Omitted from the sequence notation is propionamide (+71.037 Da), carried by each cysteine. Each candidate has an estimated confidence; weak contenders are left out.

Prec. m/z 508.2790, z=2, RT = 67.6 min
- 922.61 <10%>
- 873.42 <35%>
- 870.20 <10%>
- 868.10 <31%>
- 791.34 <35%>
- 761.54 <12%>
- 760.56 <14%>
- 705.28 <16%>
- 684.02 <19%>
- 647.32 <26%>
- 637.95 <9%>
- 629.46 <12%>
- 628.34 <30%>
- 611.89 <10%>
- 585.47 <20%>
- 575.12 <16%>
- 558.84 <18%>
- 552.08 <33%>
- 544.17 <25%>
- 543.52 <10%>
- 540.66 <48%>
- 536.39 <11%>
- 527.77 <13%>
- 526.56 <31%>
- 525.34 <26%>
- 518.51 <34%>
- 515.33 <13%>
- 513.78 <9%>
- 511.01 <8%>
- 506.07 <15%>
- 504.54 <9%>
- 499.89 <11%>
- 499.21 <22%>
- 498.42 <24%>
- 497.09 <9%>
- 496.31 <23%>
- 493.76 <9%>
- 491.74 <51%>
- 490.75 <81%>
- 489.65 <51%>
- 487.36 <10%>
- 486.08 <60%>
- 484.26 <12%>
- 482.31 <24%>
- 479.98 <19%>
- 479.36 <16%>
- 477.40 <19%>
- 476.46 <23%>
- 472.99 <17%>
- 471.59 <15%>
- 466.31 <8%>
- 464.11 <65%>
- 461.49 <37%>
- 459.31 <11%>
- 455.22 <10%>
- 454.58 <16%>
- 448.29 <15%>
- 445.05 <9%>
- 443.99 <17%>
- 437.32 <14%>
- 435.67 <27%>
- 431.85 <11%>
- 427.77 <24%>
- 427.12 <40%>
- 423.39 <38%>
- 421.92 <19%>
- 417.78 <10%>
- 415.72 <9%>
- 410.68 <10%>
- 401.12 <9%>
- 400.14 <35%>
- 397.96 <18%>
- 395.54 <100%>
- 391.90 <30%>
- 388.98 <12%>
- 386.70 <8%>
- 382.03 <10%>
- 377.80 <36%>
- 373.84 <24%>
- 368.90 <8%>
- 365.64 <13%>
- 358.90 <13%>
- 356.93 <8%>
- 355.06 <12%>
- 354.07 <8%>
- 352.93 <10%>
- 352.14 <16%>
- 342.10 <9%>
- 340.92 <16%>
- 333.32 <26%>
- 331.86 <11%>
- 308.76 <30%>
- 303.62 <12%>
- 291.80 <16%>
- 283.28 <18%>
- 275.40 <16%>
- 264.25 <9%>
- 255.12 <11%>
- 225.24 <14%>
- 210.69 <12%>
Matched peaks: 333.32 is y3, 461.49 is y4, 647.32 is y5, 760.56 is y6, 873.42 is y7
Possible peptides:
1. AALIWQGEK: 90%
PTMs: none; Chemical formula: C47H74N12O13; Monoisotopic mass: 1014.5498 Da; Bond coverage: 5 of 8; From protein: Acetate--CoA ligase (acs, A0ABQ0E5F7); Observed mass: 1014.543 Da

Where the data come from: Material from Desulfovibrio falkowii was analysed. Sample conditions: strain: G11 (DSM 7057); material: cells; medium: heterotrophic (acetate/H2/CO2/sulphate); time: late exponential phase. Peptides were produced with trypsin as the protease. Peptides were fragmented with CID and the spectra were recorded on LTQ Orbitrap. Fragment m/z values are accurate only to about 0.5.